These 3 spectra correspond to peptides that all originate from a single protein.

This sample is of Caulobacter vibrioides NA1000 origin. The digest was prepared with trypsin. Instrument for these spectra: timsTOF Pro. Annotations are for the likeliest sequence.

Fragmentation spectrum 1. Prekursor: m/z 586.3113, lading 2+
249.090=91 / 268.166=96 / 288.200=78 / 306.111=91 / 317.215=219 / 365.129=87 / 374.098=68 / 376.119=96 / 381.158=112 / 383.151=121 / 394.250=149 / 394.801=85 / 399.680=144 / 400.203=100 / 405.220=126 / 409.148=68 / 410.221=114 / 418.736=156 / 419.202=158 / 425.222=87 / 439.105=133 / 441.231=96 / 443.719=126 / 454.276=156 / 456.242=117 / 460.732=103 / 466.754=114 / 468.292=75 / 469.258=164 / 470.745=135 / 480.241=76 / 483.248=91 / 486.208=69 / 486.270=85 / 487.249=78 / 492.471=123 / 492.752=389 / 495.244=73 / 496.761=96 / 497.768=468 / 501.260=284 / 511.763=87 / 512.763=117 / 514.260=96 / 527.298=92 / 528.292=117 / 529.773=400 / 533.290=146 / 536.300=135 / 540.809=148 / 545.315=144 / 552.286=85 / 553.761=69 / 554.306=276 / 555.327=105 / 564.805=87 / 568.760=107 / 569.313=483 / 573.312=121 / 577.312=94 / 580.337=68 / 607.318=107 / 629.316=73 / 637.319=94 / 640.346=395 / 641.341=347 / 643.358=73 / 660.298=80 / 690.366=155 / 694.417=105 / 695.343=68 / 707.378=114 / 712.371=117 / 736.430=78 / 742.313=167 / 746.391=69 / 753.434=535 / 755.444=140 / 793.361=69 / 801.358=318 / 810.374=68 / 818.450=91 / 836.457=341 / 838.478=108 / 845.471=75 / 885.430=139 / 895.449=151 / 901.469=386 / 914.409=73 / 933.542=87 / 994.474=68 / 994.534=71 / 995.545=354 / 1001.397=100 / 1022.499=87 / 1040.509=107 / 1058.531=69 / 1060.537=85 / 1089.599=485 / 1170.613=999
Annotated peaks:
ion	m/z
y(3)	317.215
y(4)	454.276
y(5)	569.313
y(6)	640.346
y(7)	753.434
y(9)²⁺	501.260
y(10)	1058.531
y(10)²⁺	529.773
b(4)	419.202
y(5)-NH3	552.286
y(9)-NH3²⁺	492.752
y(10)-CH4SO	994.534
y(10)-H2O	1040.509
b(5)-H2O	514.260
precursor-H2O²⁺	577.312
int(ADHG)	381.158
Candidates, best first:
#1 LGTM[Oxidation]LADHGLK, probability 99%

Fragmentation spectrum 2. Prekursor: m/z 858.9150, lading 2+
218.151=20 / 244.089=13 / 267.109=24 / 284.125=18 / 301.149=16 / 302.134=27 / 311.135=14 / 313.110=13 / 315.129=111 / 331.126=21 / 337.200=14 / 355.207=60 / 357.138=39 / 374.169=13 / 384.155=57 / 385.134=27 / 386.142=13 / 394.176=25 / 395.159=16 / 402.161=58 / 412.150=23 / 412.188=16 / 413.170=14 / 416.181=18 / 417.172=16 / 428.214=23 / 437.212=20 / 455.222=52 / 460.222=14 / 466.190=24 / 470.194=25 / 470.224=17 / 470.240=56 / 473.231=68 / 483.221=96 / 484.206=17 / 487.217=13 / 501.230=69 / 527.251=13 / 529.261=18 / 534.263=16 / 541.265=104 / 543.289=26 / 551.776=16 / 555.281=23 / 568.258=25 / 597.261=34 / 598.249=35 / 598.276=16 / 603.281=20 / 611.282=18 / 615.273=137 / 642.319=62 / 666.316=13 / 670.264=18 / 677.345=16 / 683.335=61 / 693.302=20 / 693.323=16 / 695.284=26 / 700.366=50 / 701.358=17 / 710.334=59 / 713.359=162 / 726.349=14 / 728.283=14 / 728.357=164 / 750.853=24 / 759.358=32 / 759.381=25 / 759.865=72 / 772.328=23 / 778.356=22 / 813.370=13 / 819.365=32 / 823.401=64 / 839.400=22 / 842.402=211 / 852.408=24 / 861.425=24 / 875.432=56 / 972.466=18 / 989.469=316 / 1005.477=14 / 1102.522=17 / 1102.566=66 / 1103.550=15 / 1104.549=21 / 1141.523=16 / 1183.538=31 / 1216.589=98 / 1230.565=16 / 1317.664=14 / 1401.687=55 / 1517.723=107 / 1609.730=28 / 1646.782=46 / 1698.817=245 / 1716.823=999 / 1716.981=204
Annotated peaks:
ion	m/z
y(2)	218.151
y(3)	355.207
y(4)	470.240
y(5)	541.265
y(6)	642.319
y(7)	713.359
y(8)	842.402
y(9)	989.469
y(10)	1102.566
y(10)²⁺	551.776
y(11)	1216.589
y(14)	1517.723
y(14)²⁺	759.358
y(15)²⁺	823.401
b(3)	315.129
b(4)	402.161
b(5)	501.230
b(6)	615.273
b(7)	728.357
b(8)	875.432
y(3)-H2O	337.200
y(14)-NH3²⁺	750.853
b(4)-H2O	384.155
b(4)-NH3	385.134
b(5)-H2O	483.221
b(5)-NH3	484.206
b(6)-H2O	597.261
b(6)-NH3	598.249
b(7)-H2O	710.334
b(12)-NH3	1230.565
a(4)	374.169
a(7)	700.366
precursor	1716.823
int(DSV-H2O)	284.125
int(SVN)	301.149
int(DSV)	302.134
int(QDS)	331.126
int(DSVN)	416.181
Candidates, best first:
#1 AQDSVNLFEATADHAK, probability 99%

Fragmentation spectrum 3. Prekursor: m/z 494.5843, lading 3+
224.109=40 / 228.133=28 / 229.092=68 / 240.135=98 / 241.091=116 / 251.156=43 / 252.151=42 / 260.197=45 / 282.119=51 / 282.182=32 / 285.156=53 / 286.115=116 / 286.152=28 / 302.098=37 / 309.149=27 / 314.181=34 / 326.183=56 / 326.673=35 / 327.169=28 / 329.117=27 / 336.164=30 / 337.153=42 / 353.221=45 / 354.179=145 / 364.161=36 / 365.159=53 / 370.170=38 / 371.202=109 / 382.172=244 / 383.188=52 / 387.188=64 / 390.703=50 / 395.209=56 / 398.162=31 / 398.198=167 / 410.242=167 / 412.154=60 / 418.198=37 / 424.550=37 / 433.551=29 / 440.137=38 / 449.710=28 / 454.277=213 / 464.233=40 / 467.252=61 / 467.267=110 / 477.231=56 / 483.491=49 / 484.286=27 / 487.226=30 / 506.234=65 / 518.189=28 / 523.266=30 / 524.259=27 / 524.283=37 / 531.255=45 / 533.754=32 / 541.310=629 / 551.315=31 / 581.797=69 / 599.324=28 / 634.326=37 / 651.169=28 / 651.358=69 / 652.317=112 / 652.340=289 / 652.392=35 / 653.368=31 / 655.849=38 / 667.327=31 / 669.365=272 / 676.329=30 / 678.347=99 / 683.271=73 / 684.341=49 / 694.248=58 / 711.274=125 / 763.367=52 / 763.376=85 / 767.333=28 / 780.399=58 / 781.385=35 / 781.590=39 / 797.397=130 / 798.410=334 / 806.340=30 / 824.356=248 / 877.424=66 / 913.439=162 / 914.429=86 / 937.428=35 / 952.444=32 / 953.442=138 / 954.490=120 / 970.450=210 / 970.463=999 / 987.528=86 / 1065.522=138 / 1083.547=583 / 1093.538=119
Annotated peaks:
ion	m/z
y(2)	260.197
y(4)	454.277
y(5)	541.310
y(6)	669.365
y(7)	798.410
y(8)	913.439
y(9)	970.463
y(10)	1083.547
b(4)	286.115
y(5)-NH3	524.283
y(6)-H2O	651.358
y(6)-NH3	652.340
y(6)-H2O²⁺	326.183
y(6)-NH3²⁺	326.673
y(7)-H2O	780.399
y(7)-NH3	781.385
y(7)-H2O²⁺	390.703
y(9)-H2O	952.444
y(9)-NH3	953.442
y(10)-H2O	1065.522
b(5)-NH3	382.172
int(NL)	228.133
int(GGN)	229.092
int(SGH)	282.119
int(GNL)	285.156
int(GDE)	302.098
Candidates, best first:
#1 GGGNLLGDEQSGHIK, probability 99%

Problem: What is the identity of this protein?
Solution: Transcription-repair-coupling factor (mfd, A0A0H3C9F5).

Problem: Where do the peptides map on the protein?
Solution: AQDSVNLFEATADHAK (369-384), LGTMLADHGLK (406-416), GGGNLLGDEQSGHIK (960-974).

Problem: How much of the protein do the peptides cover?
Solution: Covered: 42 of 1155 residues = 4%.